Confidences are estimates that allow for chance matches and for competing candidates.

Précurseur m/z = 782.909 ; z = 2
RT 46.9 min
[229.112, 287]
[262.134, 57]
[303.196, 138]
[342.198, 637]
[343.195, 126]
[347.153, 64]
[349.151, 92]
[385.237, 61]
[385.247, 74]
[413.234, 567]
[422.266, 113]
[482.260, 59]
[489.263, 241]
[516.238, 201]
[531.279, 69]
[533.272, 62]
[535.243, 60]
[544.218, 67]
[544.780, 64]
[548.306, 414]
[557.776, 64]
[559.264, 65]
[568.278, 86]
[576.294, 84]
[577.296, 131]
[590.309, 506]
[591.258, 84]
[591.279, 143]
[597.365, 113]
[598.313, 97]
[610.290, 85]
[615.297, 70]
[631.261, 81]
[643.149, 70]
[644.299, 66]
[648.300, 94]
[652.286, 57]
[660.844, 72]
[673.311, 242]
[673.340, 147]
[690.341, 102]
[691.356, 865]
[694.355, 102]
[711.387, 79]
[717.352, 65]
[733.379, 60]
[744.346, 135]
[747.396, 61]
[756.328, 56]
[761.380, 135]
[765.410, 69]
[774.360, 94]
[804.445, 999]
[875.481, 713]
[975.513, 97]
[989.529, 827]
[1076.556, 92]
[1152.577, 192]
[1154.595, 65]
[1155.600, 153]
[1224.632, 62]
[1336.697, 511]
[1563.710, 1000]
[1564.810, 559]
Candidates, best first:
1. VELAYNALTTGEGVK 99%
Modified residues: none
Chemical formula: C69H113N17O24
Theoretical neutral mass: 1563.8144 Da
Explained intensity: 65%
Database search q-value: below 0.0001
Order taken from the database: G11-E12, G13-K15
Matched peaks: 804.45 -> y8 | 691.36 -> y7 | 989.53 -> y10 | 875.48 -> y9 | 342.20 -> b3 | 413.23 -> b4 | 1564.81 -> parent | 1336.70 -> y13 | 590.31 -> y6 | 548.31 -> a5 | 673.31 -> b6-NH3 | 489.26 -> y5 | 1152.58 -> y11 | 673.34 -> y7-H2O | 303.20 -> y3 | 744.35 -> b7-NH3 | 761.38 -> b7 | 690.34 -> b6 | 975.51 -> b9 | 349.15 -> AYN internal | 1076.56 -> b10 | 568.28 -> y11-NH3++ | 576.29 -> b5 | 733.38 -> y14++

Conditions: Digestion: trypsin.